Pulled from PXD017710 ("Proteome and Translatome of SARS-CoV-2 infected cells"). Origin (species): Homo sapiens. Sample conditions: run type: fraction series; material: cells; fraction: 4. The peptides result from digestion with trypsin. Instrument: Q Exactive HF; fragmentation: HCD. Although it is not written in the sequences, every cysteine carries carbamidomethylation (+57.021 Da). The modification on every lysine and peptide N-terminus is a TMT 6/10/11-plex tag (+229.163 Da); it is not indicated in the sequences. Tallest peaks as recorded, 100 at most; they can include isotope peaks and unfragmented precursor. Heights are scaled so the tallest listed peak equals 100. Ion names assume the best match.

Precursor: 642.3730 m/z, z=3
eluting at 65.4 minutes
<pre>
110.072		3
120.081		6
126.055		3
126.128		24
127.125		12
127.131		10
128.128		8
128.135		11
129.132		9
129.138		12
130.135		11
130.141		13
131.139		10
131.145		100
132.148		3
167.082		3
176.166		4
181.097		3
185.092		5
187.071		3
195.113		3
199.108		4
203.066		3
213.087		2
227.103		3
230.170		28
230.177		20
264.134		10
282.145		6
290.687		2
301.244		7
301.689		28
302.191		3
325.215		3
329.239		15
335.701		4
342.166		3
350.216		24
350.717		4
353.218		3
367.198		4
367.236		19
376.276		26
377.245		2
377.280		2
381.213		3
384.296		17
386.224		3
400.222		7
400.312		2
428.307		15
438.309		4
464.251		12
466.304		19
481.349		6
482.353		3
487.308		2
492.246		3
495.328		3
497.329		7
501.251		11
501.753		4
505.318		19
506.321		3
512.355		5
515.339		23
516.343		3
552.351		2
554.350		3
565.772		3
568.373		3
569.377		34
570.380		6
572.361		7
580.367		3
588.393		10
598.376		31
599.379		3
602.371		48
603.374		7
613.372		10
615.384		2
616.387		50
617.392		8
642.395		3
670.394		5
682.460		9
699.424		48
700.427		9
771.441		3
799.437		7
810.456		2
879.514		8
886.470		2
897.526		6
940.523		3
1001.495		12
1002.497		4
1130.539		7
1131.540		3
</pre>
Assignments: 376.276 (y1) | 505.318 (y2) | 602.371 (y3) | 301.689 (y3(2+)) | 699.424 (y4) | 350.216 (y4(2+)) | 329.239 (b1) | 428.307 (b2) | 515.339 (b3) | 616.387 (b4) | 897.526 (b7) | 487.308 (y2-18) | 810.456 (y5-18) | 497.329 (b3-18) | 598.376 (b4-18) | 879.514 (b7-18) | 301.244 (a1) | 400.312 (a2) | 588.393 (a4) | 167.082 (internal PS-18) | 181.097 (internal TP-18) | 185.092 (internal PS) | 195.113 (internal PP) | 199.108 (internal TP) | 227.103 (internal EP) | 264.134 (internal PPS-18) | 282.145 (internal PPS) | 381.213 (internal PPSV) | 230.170 (whole tag) | 126.128 (reporter) | 127.125 (reporter) | 127.131 (reporter) | 128.128 (reporter) | 128.135 (reporter) | 129.132 (reporter) | 129.138 (reporter) | 130.135 (reporter) | 130.141 (reporter) | 131.139 (reporter) | 131.145 (reporter) | 132.148 (reporter isotope) | 302.191 (y3(2+) isotope) | 350.717 (y4(2+) isotope) | 377.280 (y1 isotope) | 506.321 (y2 isotope) | 516.343 (b3 isotope) | 599.379 (b4-18 isotope) | 603.374 (y3 isotope) | 617.392 (b4 isotope) | 700.427 (y4 isotope)
Match: VVSTPPSVTEPPEK, probability 0.99
Mods: only the fixed ones | Monoisotopic mass: 1924.0923 Da | Precursor mass error: +2.5 ppm | Intensity explained: 69% | Bond coverage: 9 of 13 | From protein: A-kinase anchor protein 1, mitochondrial (AKAP1, Q92667) | Protein positions: 67-80 | Measured neutral mass: 1924.097 Da | Residues the ladder does not order: P5-S7, V8-E10